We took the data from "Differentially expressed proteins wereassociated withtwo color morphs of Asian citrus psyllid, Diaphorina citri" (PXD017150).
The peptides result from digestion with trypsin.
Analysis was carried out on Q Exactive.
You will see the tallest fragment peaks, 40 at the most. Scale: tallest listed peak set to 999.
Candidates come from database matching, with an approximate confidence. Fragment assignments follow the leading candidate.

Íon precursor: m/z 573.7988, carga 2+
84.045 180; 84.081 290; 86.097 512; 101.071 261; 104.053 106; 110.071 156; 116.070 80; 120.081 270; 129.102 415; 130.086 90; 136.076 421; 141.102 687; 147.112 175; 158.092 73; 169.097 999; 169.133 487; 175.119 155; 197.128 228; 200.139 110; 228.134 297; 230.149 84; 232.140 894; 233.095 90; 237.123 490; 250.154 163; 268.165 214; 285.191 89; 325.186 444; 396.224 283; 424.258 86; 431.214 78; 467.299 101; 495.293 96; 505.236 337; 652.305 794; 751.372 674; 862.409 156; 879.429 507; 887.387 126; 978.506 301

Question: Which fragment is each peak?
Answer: 175.119 y1 +R; 232.140 y2 +G; 505.236 y5 +GTD; 652.305 y6 +F; 751.372 y7 +V; 879.429 y8 +Q; 978.506 y9 +V; 169.097 b2 +AP; 268.165 b3 +V; 396.224 b4 +Q; 495.293 b5 +V; 158.092 y1-NH3; 862.409 y8-NH3; 431.214 y8-H2O(2+); 250.154 b3-H2O; 141.102 a2; 467.299 a5; 169.133 int(PV-CO); 197.128 int(PV); 200.139 int(VQ-CO); 228.134 int(VQ); 325.186 int(PVQ); 424.258 int(PVQV); 84.045 imm(Q-NH3); 101.071 imm(Q); 120.081 imm(F)

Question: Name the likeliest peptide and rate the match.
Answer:
1) APVQVFGTDGR (confidence 0.99)

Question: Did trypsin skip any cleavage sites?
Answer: Zero.

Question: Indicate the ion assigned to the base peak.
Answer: The annotation at m/z 169.097 is b2, which stands for the first 2 residues (AP), charge 1+.

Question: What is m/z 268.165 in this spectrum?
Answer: The peak at m/z 268.165 belongs to b3, i.e. the first 3 residues (APV), charge 1+.

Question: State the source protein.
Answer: Oligomycin sensitivity conferral protein (LOC103507387, A0A1S4E9B2), residues 23 to 33.